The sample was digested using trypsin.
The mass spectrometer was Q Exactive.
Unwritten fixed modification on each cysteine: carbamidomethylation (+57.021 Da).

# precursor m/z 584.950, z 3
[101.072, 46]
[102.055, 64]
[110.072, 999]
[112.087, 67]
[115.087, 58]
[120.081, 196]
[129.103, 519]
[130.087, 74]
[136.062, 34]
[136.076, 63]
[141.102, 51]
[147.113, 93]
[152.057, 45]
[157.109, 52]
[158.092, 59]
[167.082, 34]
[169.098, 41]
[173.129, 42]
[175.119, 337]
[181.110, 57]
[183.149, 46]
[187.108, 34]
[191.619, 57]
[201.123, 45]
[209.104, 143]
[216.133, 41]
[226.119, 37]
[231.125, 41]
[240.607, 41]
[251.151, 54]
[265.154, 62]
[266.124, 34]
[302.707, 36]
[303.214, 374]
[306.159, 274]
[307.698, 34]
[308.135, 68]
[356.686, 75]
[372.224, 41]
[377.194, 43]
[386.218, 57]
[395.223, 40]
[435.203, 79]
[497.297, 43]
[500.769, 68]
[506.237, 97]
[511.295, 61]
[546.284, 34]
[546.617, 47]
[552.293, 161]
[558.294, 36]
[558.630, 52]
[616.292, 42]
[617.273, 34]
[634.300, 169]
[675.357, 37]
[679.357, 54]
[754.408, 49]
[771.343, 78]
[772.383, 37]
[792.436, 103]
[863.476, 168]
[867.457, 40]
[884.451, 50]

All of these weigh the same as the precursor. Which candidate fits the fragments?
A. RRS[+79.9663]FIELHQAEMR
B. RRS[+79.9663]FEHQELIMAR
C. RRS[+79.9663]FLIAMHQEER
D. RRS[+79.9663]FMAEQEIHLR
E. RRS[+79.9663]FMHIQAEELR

A

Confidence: 0.99
Ion assignments: 101.072 (imm. Q), 102.055 (imm. E), 110.072 (imm. H), 112.087 (imm. R-NH3), 120.081 (imm. F), 157.109 (b2 2+), 158.092 (y1-NH3), 175.119 (y1), 191.619 (b3-H3PO4 2+), 240.607 (b3 2+), 251.151 (int. LH), 265.154 (b4-H3PO4 2+), 266.124 (int. HQ), 306.159 (y2), 386.218 (b6-H3PO4 2+), 435.203 (y3), 506.237 (y4), 511.295 (b8-H3PO4 2+), 552.293 (precursor-H3PO4 3+), 616.292 (y5-H2O), 617.273 (y5-NH3), 634.300 (y5), 675.357 (b11-H3PO4 2+), 771.343 (y6), 884.451 (y7)